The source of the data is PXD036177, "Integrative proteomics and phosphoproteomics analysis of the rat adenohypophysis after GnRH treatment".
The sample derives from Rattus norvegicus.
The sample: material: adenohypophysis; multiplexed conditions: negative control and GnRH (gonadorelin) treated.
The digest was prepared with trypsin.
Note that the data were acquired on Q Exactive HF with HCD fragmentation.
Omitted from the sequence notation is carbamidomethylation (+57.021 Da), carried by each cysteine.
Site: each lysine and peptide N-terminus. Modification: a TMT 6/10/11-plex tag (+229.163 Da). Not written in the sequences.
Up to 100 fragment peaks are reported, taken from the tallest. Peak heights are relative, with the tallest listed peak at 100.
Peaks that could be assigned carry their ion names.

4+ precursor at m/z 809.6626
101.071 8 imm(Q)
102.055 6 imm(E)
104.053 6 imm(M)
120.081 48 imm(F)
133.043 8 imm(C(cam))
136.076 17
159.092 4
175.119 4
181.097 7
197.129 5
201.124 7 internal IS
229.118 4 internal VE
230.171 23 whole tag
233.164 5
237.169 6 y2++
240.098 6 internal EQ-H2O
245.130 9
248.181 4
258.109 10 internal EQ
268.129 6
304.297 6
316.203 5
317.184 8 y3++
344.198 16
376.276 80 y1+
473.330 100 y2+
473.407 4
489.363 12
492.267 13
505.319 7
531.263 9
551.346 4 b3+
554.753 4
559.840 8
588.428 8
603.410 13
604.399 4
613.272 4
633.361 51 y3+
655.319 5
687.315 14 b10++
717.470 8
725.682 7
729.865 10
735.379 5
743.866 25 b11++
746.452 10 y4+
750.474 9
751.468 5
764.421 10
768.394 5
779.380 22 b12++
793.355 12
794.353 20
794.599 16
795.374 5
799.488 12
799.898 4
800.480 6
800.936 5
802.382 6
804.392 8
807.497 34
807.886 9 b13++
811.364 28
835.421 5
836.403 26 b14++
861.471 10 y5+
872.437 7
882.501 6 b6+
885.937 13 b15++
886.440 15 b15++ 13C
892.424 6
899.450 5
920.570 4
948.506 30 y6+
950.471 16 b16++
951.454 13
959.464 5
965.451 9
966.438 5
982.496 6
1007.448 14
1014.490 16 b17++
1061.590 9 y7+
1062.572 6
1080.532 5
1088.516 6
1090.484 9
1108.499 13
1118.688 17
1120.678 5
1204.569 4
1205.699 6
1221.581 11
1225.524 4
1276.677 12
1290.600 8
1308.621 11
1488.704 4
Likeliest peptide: AIHM(ox)ALNCCGIAGGVEQFISDICPK
Match probability: 99%
Modified residues: oxidation on M4
Elemental formula: C133[13C]8H229N35[15N]2O41S4
Calculated mass: 3234.6064 Da
Mass error: +4.6 ppm
Bond coverage: 17 of 24
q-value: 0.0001
Observed mass: 3234.621 Da